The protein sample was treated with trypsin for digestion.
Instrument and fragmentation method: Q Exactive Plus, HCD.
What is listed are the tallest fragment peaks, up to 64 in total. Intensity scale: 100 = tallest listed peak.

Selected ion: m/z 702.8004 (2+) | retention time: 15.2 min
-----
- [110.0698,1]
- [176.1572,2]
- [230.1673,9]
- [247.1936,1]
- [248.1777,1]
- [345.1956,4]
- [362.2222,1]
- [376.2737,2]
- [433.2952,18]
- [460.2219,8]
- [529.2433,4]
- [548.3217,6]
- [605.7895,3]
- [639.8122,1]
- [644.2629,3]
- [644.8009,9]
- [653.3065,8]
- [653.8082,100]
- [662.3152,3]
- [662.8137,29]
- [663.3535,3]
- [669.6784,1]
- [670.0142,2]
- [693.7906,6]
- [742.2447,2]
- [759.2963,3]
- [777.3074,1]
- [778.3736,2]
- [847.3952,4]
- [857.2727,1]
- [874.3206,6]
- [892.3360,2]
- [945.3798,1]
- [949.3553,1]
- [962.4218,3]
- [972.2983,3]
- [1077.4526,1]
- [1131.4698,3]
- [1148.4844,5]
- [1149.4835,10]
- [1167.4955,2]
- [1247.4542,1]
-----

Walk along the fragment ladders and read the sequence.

Precursor m/z 702.8004 at 2+ works out to 1403.586 Da neutral mass.

Reading from the C-terminal end, the y series starts at water plus a proton (19.018):
y1 376.2737: +357.2559 = K(+229.16)
y2 433.2952: +57.0215 = G
y3 548.3217: +115.0265 = D
y4 663.3535: +115.0318 = D
y5 778.3736: +115.0201 = D
y6 945.3798: +167.0062 = S(+79.97)
Spacing between the final y ion and MH+: 459.21 = maybe D + D, after taking off the terminal +229.16

Series: b; read from: N-terminus; start: a proton (1.007):
b1 345.1956: +344.1883 = D with the terminal +229.16
b2 460.2219: +115.0263 = D
b? 742.2447: +282.0228 = unidentified residues
b? 857.2727: +115.0280 = D
b? 972.2983: +115.0256 = D
Interval from the last b ion to the full peptide (MH+ less H2O): 414.28 = perhaps G + K(+229.16) (order unknown)

The sequence assigned to this spectrum is (tmt)-DDS(ph)DDDGK(tmt), and its computed mass is 1403.586 Da.

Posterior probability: 99%
Assigned peaks: 653.8082 (prec-H3PO4(2+)), 433.2952 (y2), 230.1673 (intact tag), 460.2219 (b2), 874.3206 (b6-H3PO4), 693.7906 (prec-H2O(2+)), 548.3217 (y3), 345.1956 (b1), 529.2433 (b3-H3PO4), 847.3952 (y6-H3PO4), 972.2983 (b6), 759.2963 (b5-H3PO4), 644.2629 (b4-H3PO4), 962.4218 (y7-H3PO4), 663.3535 (y4), 778.3736 (y5), 742.2447 (b4), 376.2737 (y1), 945.3798 (y6), 857.2727 (b5)